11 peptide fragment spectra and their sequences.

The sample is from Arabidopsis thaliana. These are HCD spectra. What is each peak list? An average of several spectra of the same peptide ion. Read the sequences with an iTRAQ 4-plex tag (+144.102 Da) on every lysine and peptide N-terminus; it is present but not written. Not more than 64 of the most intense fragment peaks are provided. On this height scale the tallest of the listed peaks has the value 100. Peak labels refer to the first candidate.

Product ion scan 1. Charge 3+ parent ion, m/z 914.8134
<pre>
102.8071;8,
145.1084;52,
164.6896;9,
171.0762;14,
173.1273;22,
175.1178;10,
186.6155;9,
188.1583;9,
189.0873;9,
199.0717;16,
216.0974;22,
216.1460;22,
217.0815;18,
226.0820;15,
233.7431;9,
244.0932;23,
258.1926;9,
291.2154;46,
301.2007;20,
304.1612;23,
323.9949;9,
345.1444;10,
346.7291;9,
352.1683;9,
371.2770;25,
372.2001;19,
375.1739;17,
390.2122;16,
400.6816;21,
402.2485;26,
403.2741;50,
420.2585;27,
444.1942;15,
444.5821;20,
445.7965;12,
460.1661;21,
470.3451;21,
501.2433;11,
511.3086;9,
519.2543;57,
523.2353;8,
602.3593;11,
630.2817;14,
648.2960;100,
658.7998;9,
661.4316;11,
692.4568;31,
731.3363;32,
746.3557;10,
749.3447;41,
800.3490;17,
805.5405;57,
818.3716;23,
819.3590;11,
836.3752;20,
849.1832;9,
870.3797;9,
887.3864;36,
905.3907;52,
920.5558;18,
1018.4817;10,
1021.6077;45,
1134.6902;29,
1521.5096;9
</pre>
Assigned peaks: 648.2960 b5+ | 519.2543 b4+ | 805.5405 y4+ | 145.1084 cleaved tag | 905.3907 b8-H2O+ | 403.2741 y4++ | 291.2154 y1+ | 1021.6077 y6+ | 749.3447 b6+ | 731.3363 b6-H2O+ | 692.4568 y3+ | 1134.6902 y7+ | 420.2585 y2+ | 402.2485 y2-H2O+ | 244.0932 int(NE) | 818.3716 b7-H2O+ | 216.1460 b1+ | 216.0974 int(TN) | 460.1661 int(DTNE) | 836.3752 b7+ | 372.2001 b3-H2O+ | 217.0815 int(SE) | 920.5558 y5+ | 390.2122 b3+ | 199.0717 int(SE-H2O) | 226.0820 int(NE-H2O) | 171.0762 int(TS-H2O) | 630.2817 b5-H2O+ | 501.2433 b4-H2O+ | 602.3593 int(TDLK) | 345.1444 int(TNE) | 1018.4817 b9-H2O+ | 511.3086 y6++ | 189.0873 int(TS) | 346.7291 y3++
Top hit: ASSEETSSIDTNELITDLKEK (prob. 99%)
Modified residues: only the fixed ones
Calculated monoisotopic mass: 2741.4184 Da
Explained intensity: 71%
Protein: Protein CURVATURE THYLAKOID 1A, chloroplastic (CURT1A, O04616)
Residues the ladder does not order: S8-L14

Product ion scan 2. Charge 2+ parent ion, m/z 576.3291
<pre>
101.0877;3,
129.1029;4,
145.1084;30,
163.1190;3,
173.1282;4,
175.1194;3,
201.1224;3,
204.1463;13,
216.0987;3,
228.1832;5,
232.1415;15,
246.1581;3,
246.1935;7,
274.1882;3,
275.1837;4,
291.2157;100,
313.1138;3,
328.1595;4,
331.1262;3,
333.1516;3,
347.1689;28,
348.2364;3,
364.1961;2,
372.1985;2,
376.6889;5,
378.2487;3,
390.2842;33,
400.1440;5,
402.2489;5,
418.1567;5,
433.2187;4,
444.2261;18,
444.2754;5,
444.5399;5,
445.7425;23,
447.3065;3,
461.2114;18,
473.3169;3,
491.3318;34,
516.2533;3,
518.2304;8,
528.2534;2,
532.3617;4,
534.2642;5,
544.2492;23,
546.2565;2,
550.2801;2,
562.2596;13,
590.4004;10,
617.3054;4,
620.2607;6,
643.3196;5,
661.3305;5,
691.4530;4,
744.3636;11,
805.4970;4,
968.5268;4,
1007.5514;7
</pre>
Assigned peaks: 291.2157 y1+ | 491.3318 y3+ | 390.2842 y2+ | 145.1084 cleaved tag | 347.1689 b2+ | 544.2492 b4-H2O+ | 461.2114 b3+ | 232.1415 b1+ | 204.1463 a1+ | 562.2596 b4+ | 744.3636 b6-H2O+ | 590.4004 y4+ | 534.2642 a4+ | 661.3305 b5+ | 643.3196 b5-H2O+ | 805.4970 y6+ | 173.1282 int(TV-CO) | 691.4530 y5+ | 433.2187 a3+ | 473.3169 y3-H2O+ | 216.0987 int(NT) | 313.1138 int(DNT-H2O) | 274.1882 y1-NH3+ | 201.1224 int(TV) | 331.1262 int(DNT)
Top hit: SDNTVTVK (prob. 99%)
Modified residues: only the fixed ones
Calculated monoisotopic mass: 1150.6437 Da
Explained intensity: 69%
Protein: MAR-binding filament-like protein 1 (MFP1, Q9LW85)
Residues the ladder does not order: none

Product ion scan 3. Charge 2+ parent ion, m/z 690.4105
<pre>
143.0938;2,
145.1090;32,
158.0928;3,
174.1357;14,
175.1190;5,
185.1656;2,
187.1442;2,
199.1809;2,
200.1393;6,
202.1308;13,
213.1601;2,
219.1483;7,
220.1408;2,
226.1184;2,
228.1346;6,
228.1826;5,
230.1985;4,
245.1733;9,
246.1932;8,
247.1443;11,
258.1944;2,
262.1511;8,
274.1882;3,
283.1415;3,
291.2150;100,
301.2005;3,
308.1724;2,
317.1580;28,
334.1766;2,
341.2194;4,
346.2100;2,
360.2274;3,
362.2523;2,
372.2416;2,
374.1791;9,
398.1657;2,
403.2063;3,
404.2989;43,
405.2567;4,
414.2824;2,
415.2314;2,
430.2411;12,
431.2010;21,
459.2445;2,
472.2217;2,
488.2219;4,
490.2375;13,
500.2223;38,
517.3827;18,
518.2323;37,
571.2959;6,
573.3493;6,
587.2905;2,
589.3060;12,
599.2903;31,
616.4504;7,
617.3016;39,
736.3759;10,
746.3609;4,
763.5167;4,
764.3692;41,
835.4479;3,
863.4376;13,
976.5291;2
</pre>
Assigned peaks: 291.2150 y1+ | 404.2989 y2+ | 764.3692 b7+ | 617.3016 b6+ | 500.2223 b5-H2O+ | 518.2323 b5+ | 145.1090 cleaved tag | 599.2903 b6-H2O+ | 317.1580 b2+ | 431.2010 b4+ | 517.3827 y3+ | 174.1357 a1+ | 490.2375 a5+ | 202.1308 b1+ | 863.4376 b8+ | 589.3060 a6+ | 247.1443 int(VF) | 736.3759 a7+ | 374.1791 b3+ | 219.1483 int(VF-CO) | 616.4504 y4+ | 763.5167 y5+ | 746.3609 b7-H2O+ | 274.1882 y1-NH3+ | 403.2063 a4+ | 360.2274 int(FVL) | 835.4479 a8+ | 976.5291 b9+ | 334.1766 int(SVF) | 213.1601 int(VL) | 346.2100 int(VFV) | 185.1656 int(VL-CO)
Top hit: GDGGSVFVLIK (prob. 99%)
Modified residues: only the fixed ones
Calculated monoisotopic mass: 1378.8064 Da
Explained intensity: 82%
Protein: Probable plastid-lipid-associated protein 2, chloroplastic (PAP2, O49629)
Residues the ladder does not order: none

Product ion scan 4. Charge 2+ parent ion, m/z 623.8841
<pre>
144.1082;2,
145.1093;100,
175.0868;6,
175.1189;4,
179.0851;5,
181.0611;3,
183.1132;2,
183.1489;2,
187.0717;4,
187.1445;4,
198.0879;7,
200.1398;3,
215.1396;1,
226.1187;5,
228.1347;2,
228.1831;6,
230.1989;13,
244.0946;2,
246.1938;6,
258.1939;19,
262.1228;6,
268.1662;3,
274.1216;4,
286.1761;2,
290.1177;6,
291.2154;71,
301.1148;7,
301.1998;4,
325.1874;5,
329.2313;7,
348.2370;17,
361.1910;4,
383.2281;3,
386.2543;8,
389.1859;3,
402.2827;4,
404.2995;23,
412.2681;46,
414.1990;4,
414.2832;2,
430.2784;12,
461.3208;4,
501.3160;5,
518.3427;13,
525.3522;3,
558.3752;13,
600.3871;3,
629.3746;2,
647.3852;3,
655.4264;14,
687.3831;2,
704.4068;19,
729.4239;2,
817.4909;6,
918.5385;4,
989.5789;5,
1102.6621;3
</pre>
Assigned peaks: 145.1093 cleaved tag | 291.2154 y1+ | 412.2681 b3-H2O+ | 404.2995 y2+ | 258.1939 b1+ | 704.4068 y5+ | 230.1989 a1+ | 518.3427 y3+ | 430.2784 b3+ | 329.2313 b2+ | 301.1148 int(GEN) | 817.4909 y6+ | 989.5789 y8+ | 501.3160 y3-NH3+ | 187.1445 int(TI-CO) | 187.0717 int(GE) | 918.5385 y7+ | 414.1990 int(IGEN) | 402.2827 a3+ | 268.1662 int(ATI-H2O) | 200.1398 int(NI-CO) | 647.3852 y4+ | 525.3522 b4-H2O+ | 600.3871 b5+ | 687.3831 y5-NH3+ | 729.4239 b6+ | 286.1761 int(ATI) | 629.3746 y4-H2O+ | 228.1347 int(NI) | 244.0946 int(EN) | 215.1396 int(TI)
Top hit: IATIGENIK (prob. 99%)
Modified residues: only the fixed ones
Calculated monoisotopic mass: 1245.7536 Da
Explained intensity: 73%
Protein: Polyprotein of EF-Ts, chloroplastic (PETs, Q9SZD6)
Residues the ladder does not order: none

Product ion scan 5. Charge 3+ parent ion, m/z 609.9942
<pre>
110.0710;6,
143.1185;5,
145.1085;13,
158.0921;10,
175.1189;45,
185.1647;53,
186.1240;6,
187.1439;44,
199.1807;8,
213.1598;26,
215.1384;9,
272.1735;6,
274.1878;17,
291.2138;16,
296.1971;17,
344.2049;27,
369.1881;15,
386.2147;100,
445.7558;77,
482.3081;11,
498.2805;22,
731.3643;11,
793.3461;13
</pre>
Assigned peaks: 175.1189 y1+ | 187.1439 int(LT-CO) | 344.2049 b2+ | 498.2805 b4+ | 274.1878 y2+ | 145.1085 cleaved tag | 731.3643 y6+ | 158.0921 y1-NH3+ | 215.1384 int(LT)
Top hit: AQPGLTATNVNVDEVR (prob. 90%)
Modified residues: only the fixed ones
Calculated monoisotopic mass: 1826.9608 Da
Explained intensity: 36%
Residues the ladder does not order: A1-Q2, P3-G4, L5-V10, N11-E14

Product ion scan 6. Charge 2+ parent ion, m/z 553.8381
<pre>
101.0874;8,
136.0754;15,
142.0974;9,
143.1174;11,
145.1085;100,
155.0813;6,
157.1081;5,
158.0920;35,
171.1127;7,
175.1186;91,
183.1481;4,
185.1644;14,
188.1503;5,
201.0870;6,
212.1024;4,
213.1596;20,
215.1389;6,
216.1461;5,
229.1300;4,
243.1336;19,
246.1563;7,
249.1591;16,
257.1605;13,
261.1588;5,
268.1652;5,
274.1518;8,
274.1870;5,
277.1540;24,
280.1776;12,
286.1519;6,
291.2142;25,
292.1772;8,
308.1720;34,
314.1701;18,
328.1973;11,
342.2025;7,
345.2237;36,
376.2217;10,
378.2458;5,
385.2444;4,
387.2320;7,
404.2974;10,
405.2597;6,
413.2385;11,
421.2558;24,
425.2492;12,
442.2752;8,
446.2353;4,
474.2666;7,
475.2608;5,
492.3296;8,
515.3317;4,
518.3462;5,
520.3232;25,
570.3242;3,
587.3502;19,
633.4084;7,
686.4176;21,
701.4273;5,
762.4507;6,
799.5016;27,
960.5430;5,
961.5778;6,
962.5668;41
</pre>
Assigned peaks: 145.1085 cleaved tag | 175.1186 y1+ | 345.2237 y3+ | 158.0920 y1-NH3+ | 308.1720 b1+ | 799.5016 y7+ | 520.3232 b3+ | 421.2558 b2+ | 686.4176 y6+ | 213.1596 int(LV) | 243.1336 int(LE) | 587.3502 y5+ | 314.1701 int(LEA) | 136.0754 immonium Y | 185.1644 int(LV-CO) | 257.1605 y2-NH3+ | 280.1776 a1+ | 143.1174 int(AV-CO) | 328.1973 y3-NH3+ | 413.2385 int(VLEA) | 492.3296 a3+ | 474.2666 y4+ | 171.1127 int(AV) | 342.2025 int(VLE) | 633.4084 b4+ | 201.0870 int(EA) | 215.1389 int(LE-CO) | 762.4507 b5+ | 157.1081 y1-H2O+ | 274.1870 y2+ | 570.3242 y5-NH3+
Top hit: YLVLEAVR (prob. 99%)
Modified residues: only the fixed ones
Calculated monoisotopic mass: 1105.6617 Da
Explained intensity: 69%
Protein: Magnesium-chelatase subunit ChlD, chloroplastic (CHLD, Q9SJE1)
Residues the ladder does not order: none

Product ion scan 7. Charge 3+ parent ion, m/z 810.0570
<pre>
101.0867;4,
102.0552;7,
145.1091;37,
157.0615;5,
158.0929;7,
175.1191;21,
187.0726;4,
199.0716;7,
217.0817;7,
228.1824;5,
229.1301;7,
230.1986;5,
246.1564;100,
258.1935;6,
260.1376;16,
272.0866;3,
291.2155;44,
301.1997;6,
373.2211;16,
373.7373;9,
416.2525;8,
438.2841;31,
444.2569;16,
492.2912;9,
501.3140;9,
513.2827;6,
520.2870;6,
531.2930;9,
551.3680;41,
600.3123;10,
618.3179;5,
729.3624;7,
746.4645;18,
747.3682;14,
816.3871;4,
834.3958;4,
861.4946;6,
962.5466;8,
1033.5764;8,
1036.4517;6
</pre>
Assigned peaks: 246.1564 y2+ | 145.1091 cleaved tag | 175.1191 y1+ | 746.4645 y5+ | 444.2569 b3+ | 747.3682 b6+ | 600.3123 b5-H2O+ | 501.3140 int(DLK) | 373.7373 y5++ | 531.2930 b4+ | 962.5466 y7+ | 1033.5764 y8+ | 158.0929 y1-NH3+ | 199.0716 int(ES-H2O) | 102.0552 immonium E | 229.1301 y2-NH3+ | 217.0817 int(ES) | 729.3624 b6-H2O+ | 1036.4517 b9+ | 861.4946 y6+ | 258.1935 b1+ | 513.2827 b4-H2O+ | 230.1986 a1+ | 618.3179 b5+ | 816.3871 b7-H2O+ | 187.0726 int(GE) | 834.3958 b7+
Top hit: IGESSESSDETEATDLKDAR (prob. 99%)
Modified residues: only the fixed ones
Calculated monoisotopic mass: 2427.1493 Da
Explained intensity: 64%
Protein: K(+) efflux antiporter 1, chloroplastic (KEA1, Q9ZTZ7)
Residues the ladder does not order: G2-E3, S8-D9, E10-E12, L16-D18

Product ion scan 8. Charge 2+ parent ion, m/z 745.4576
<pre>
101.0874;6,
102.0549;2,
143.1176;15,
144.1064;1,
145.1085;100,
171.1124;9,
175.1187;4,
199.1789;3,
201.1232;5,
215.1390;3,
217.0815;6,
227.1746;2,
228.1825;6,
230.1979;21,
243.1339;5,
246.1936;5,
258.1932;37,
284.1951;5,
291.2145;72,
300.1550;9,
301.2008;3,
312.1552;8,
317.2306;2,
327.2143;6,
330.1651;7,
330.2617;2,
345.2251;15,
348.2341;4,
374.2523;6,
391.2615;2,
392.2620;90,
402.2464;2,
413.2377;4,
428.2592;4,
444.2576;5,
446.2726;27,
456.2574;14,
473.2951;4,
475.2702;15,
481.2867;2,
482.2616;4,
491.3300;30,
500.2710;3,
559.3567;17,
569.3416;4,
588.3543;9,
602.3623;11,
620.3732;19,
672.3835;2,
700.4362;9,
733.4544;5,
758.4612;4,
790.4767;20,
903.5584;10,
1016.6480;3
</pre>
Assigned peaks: 145.1085 cleaved tag | 392.2620 y2+ | 291.2145 y1+ | 258.1932 b1+ | 491.3300 y3+ | 446.2726 a3+ | 230.1979 a1+ | 790.4767 y6+ | 620.3732 y4+ | 345.2251 b2+ | 143.1176 int(LG-CO) | 456.2574 b3-H2O+ | 602.3623 y4-H2O+ | 903.5584 y7+ | 171.1124 int(LG) | 700.4362 b5+ | 300.1550 int(GIE) | 312.1552 int(SEL-H2O) | 330.1651 int(SEL) | 217.0815 int(SE) | 374.2523 y2-H2O+ | 327.2143 b2-H2O+ | 243.1339 int(EL) | 201.1232 int(VT) | 733.4544 y5+ | 284.1951 int(LLG) | 569.3416 b4-H2O+ | 413.2377 int(ELLG) | 1016.6480 y8+ | 215.1390 int(EL-CO) | 199.1789 int(LL-CO) | 317.2306 a2+ | 227.1746 int(LL) | 102.0549 immonium E
Top hit: LSELLGIEVTK (prob. 99%)
Modified residues: only the fixed ones
Calculated monoisotopic mass: 1488.9007 Da
Explained intensity: 85%
Protein: Phosphoglycerate kinase 1, chloroplastic (PGK1, Q9LD57)
Residues the ladder does not order: none

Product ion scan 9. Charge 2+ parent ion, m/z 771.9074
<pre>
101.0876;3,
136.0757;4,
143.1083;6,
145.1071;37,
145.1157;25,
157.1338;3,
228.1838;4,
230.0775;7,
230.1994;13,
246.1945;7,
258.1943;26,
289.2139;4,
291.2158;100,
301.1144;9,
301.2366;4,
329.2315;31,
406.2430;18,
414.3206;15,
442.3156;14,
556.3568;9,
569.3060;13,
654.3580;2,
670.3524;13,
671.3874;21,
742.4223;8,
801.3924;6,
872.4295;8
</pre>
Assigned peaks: 291.2158 y1+ | 145.1071 cleaved tag | 329.2315 b2+ | 258.1943 b1+ | 671.3874 b5+ | 406.2430 y2+ | 414.3206 a3+ | 442.3156 b3+ | 230.1994 a1+ | 569.3060 y3+ | 670.3524 y4+ | 301.1144 int(NDA) | 556.3568 b4+ | 742.4223 b6+ | 872.4295 y6+ | 230.0775 int(ND) | 801.3924 y5+ | 136.0757 immonium Y | 301.2366 a2+ | 654.3580 b5-NH3+
Top hit: LALNDAMTYDK (prob. 99%)
Modified residues: only the fixed ones
Calculated monoisotopic mass: 1541.8003 Da
Explained intensity: 87%
Protein: Thylakoid lumenal 29 kDa protein, chloroplastic (TL29, P82281)
Residues the ladder does not order: none

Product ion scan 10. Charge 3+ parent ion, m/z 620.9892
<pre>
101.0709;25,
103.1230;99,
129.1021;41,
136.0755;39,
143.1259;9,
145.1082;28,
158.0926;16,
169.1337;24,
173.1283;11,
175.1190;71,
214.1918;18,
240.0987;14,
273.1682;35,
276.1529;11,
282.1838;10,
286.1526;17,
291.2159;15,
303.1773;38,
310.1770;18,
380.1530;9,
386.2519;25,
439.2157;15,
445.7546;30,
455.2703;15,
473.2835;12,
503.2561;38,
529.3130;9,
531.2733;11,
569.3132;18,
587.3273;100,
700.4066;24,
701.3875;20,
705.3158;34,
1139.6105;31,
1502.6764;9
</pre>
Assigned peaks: 587.3273 b4+ | 175.1190 y1+ | 503.2561 y4+ | 303.1773 y2+ | 273.1682 b1+ | 705.3158 y6+ | 1139.6105 b9-NH3+ | 145.1082 cleaved tag | 386.2519 b2+ | 101.0709 immonium Q | 700.4066 b5+ | 569.3132 b4-H2O+ | 286.1526 y2-NH3+ | 158.0926 y1-NH3+ | 455.2703 b3-H2O+ | 473.2835 b3+
Top hit: QISNLQQSISDAEQR (prob. 99%)
Modified residues: only the fixed ones
Calculated monoisotopic mass: 1859.9459 Da
Explained intensity: 56%
Residues the ladder does not order: Q6-I9, S10-D11, A12-E13

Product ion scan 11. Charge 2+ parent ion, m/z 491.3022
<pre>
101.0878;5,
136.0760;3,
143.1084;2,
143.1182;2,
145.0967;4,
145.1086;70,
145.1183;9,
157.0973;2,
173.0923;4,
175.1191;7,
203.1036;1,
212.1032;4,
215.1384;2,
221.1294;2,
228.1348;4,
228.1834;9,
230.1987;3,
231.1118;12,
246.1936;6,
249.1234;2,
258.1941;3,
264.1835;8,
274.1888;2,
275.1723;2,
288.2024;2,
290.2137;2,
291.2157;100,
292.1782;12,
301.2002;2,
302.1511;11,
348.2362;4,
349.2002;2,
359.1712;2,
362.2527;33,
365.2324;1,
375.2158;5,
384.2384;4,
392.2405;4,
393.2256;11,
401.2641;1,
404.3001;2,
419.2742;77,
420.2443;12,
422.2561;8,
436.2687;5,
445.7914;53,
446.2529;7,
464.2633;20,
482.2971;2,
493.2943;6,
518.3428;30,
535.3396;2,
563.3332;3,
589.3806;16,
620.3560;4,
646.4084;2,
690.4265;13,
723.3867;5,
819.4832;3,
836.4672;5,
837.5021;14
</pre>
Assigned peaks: 291.2157 y1+ | 419.2742 y3+ | 145.1086 cleaved tag | 362.2527 y2+ | 518.3428 y4+ | 464.2633 b3+ | 589.3806 y5+ | 690.4265 y6+ | 292.1782 b1+ | 393.2256 b2+ | 264.1835 a1+ | 446.2529 b3-H2O+ | 375.2158 b2-H2O+ | 436.2687 a3+ | 145.0967 int(TA-CO) | 173.0923 int(TA) | 620.3560 b5+ | 228.1348 int(AVG) | 563.3332 b4+ | 535.3396 a4+ | 482.2971 parent-H2O++ | 274.1888 y1-NH3+ | 157.0973 int(VG) | 365.2324 a2+ | 401.2641 y3-H2O+
Top hit: FTAVGAK (prob. 99%)
Modified residues: only the fixed ones
Calculated monoisotopic mass: 980.5899 Da
Explained intensity: 67%
Protein: ATP-dependent zinc metalloprotease FTSH 2, chloroplastic (FTSH2, O80860)
Residues the ladder does not order: none